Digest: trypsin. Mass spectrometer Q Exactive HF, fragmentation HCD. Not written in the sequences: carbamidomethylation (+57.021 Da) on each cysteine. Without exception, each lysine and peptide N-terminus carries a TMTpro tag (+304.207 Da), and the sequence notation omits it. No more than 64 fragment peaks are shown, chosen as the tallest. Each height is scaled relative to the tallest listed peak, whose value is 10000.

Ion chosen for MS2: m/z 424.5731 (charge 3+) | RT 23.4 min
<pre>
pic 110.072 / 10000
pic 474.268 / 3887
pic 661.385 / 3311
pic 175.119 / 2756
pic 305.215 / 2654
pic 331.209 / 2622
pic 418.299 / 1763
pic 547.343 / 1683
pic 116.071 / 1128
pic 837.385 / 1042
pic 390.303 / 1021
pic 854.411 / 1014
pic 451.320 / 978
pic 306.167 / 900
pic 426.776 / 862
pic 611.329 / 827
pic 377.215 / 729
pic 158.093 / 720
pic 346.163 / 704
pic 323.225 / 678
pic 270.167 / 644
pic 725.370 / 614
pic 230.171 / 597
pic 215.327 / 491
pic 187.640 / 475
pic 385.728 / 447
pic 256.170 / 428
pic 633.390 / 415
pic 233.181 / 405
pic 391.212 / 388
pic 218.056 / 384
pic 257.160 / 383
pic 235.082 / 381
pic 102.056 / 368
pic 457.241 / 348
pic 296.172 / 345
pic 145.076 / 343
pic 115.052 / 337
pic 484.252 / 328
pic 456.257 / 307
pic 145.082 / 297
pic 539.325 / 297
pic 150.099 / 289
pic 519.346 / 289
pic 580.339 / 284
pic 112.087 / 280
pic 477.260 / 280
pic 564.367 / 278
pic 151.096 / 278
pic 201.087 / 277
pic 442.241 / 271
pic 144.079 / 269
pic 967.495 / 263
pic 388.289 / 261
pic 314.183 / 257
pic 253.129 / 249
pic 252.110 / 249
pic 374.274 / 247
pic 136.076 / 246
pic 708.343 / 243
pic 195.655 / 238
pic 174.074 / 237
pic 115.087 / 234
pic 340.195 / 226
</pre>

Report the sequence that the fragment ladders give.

The precursor at m/z 424.5731 with charge 3+ has a neutral mass of 1270.697 Da.

From the C-terminus, the y series, with water plus one proton (19.018) as its origin:
y1 175.119: +156.101 = R
y? 331.209: +156.090 = a gap that may be R, or G + V (this step gives no order)
y? 474.268: +143.059 = E(+14.02)
y? 611.329: +137.061 = H
y? 725.370: +114.041 = N
y? 854.411: +129.041 = E
Taking the last y ion from MH+ leaves 417.29 = L/I with the terminal +304.21

b series, N-terminal residue first, counted from a proton (1.007):
b1 418.299: +417.292 = L/I with the terminal +304.21
b2 547.343: +129.044 = E
b3 661.385: +114.042 = N

Putting the steps together: LENHE[Methyl][156.090]R. This is not a full sequence. Read L as L or I.

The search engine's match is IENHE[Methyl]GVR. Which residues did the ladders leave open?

156.090 = GV (calculated 156.090)
The peptide's calculated mass is 1270.695 Da.

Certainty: very likely
Peak identities: 175.119 -> y1 +R, 331.209 -> y3 +GV, 474.268 -> y4 +E[Methyl], 611.329 -> y5 +H, 306.167 -> y5++, 725.370 -> y6 +N, 854.411 -> y7 +E, 418.299 -> b1 +I, 547.343 -> b2 +E, 661.385 -> b3 +N, 158.093 -> y1-NH3, 257.160 -> y2-NH3, 314.183 -> y3-NH3, 456.257 -> y4-H2O, 457.241 -> y4-NH3, 708.343 -> y6-NH3, 837.385 -> y7-NH3, 391.212 -> b4-NH3++, 390.303 -> a1, 519.346 -> a2, 633.390 -> a3, 201.087 -> internal E[Methyl]G, 252.110 -> internal NH, 102.056 -> immonium E, 110.072 -> immonium H, 112.087 -> immonium R-NH3, 305.215 -> tag ion